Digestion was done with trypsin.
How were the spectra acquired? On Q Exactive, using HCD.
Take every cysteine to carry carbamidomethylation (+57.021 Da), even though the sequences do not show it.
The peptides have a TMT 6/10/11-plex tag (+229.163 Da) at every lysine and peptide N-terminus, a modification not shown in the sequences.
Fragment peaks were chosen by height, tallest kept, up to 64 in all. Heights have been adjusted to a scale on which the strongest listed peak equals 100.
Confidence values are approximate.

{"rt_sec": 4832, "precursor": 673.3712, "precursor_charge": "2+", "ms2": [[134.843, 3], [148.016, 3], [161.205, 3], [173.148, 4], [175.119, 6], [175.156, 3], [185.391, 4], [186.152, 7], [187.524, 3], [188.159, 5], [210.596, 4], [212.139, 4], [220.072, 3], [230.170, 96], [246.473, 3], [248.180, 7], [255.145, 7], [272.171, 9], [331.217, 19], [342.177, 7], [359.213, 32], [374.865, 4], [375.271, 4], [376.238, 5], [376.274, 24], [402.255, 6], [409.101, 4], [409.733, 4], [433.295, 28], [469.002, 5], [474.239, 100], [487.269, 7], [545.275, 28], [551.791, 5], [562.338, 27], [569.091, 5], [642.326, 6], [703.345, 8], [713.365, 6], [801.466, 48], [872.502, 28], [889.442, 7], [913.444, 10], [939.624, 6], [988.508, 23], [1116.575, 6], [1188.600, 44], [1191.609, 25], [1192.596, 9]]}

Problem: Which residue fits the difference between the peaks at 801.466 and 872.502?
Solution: The separation is 71.036, consistent with alanine (A) at residue mass 71.037.

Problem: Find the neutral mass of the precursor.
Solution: 1344.728 Da [(m/z − 1.00728) × 2].

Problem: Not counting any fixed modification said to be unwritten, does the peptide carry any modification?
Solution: No, there is none to report.

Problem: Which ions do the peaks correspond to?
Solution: 376.274 y1 | 433.295 y2 | 562.338 y3 | 801.466 y6 | 872.502 y7 | 359.213 b1 | 474.239 b2 | 545.275 b3 | 642.326 b4 | 713.365 b5 | 913.444 b7 | 331.217 a1 | 230.170 intact tag

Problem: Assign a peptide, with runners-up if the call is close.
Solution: EDAPAAEGK - 0.99

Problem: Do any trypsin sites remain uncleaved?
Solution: None.

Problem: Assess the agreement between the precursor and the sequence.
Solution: The error is -0.9 ppm relative to the theoretical m/z of 673.3718.